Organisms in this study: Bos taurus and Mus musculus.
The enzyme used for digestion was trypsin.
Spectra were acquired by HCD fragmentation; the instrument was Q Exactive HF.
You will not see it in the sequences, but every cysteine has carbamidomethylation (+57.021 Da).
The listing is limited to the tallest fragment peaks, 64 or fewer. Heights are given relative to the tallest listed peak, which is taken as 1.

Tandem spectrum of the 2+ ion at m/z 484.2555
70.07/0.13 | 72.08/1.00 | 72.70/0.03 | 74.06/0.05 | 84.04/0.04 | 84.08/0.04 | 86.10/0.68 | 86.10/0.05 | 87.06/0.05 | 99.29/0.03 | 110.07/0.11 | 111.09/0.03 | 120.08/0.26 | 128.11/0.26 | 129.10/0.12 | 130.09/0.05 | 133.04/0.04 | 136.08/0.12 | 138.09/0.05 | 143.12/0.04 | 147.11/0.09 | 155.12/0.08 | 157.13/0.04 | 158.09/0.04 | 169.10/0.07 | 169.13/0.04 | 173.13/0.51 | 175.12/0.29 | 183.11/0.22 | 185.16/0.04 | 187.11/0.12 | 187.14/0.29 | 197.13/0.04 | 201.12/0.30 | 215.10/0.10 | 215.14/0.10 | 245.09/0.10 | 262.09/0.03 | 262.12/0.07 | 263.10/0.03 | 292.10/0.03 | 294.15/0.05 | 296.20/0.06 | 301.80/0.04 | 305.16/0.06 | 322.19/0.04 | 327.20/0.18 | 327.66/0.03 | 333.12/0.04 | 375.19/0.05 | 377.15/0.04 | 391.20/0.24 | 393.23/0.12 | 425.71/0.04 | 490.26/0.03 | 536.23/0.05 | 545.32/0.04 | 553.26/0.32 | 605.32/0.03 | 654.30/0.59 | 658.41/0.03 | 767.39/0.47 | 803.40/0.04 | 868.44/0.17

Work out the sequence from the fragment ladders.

The precursor at m/z 484.2555 with charge 2+ has a neutral mass of 966.496 Da.

In the y series, reading runs from the C-terminus and begins at water plus a proton (19.018):
y1 175.12: +156.10 = R
y2 322.19: +147.07 = F
y3 393.23: +71.04 = A
y4 553.26: +160.03 = C(+57.02)
y5 654.30: +101.04 = T
y6 767.39: +113.09 = L/I
y7 868.44: +101.05 = T
What remains between the final y ion and the whole peptide (MH+)? 99.06 = V

Result: VTLTCAFR, 966.496 Da (calculated). Telling L from I takes more than these masses.

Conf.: confident, 99%
Interpreted peaks:
imm. V 72.08
imm. T 74.06
imm. L/I 86.10
imm. F 120.08
imm. C(cam) 133.04
y1-NH3 158.09
a2 173.13
y1 175.12
b2-H2O 183.11
int(TL-CO) 187.14
int(TL-H2O) 197.13
b2 201.12
int(TL) 215.14
int(TC) 262.09
b3-H2O 296.20
y2-NH3 305.16
y2 322.19
y5(2+) 327.66
int(TCA) 333.12
y6-H2O(2+) 375.19
y3 393.23
y7-H2O(2+) 425.71
y4-NH3 536.23
y4 553.26
y5 654.30
y6 767.39
y7 868.44